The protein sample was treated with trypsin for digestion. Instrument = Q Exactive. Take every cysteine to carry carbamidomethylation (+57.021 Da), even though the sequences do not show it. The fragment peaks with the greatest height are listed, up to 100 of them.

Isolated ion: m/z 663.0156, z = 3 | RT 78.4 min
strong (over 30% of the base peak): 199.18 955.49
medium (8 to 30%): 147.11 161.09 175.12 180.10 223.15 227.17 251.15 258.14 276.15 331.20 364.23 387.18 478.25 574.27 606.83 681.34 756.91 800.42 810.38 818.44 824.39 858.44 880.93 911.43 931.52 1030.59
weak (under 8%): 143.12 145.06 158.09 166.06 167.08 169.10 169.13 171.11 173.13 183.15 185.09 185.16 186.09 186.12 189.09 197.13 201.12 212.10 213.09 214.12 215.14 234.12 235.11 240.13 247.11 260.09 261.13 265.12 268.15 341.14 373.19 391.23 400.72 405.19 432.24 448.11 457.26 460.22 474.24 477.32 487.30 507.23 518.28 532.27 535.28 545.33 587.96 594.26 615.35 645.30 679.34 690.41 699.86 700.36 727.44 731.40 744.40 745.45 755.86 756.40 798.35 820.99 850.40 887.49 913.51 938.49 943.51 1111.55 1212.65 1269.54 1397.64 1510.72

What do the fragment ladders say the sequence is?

Precursor m/z 663.0156, charge 3+, neutral mass 1986.025 Da.

y ions in order from the C-terminus, measured from water plus a proton (19.018):
y1 147.11: +128.09 = K
y2 276.15: +129.04 = E
y3 405.19: +129.04 = E
y4 518.28: +113.09 = L/I
y5 681.34: +163.06 = Y
y6 810.38: +129.04 = E
y7 911.43: +101.05 = T
y? 1269.54: +358.11 = residues left unassigned
y? 1397.64: +128.10 = K
y? 1510.72: +113.08 = L/I
Final y -> MH+: 476.31 = residues left unassigned

We read the b series from the N-terminus, starting from a proton (1.007):
b2 227.17: +226.16 = a gap consistent with L/I + L/I
b4 477.32: +250.15 = tentatively H + L/I, order unknown

Putting the steps together: {226.16}{250.15}LK{358.11}TEYLEEK. This is not a full sequence. Mass does not tell L from I, so L stands for either.

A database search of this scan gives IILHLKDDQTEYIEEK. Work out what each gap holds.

226.16 Da is II, whose residues add up to 226.168.
250.15 Da is LH, whose residues add up to 250.143.
358.11 Da is DDQ, whose residues add up to 358.112.
Calculated mass 1986.031 Da; observed 1986.025 Da.

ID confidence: 0.99
Ions assigned: a2 199.18; b2 227.17; b8-NH3 931.52; y1 147.11; y14^2 880.93; y2-H2O 258.14; y2 276.15; y5 681.34; y13^2 824.39; y7 911.43; int. ILH 364.23; y3-H2O 387.18; y6 810.38; y3 405.19; y12^2 755.86; y4 518.28; y11 1397.64; y10 1269.54; b4 477.32; y12 1510.72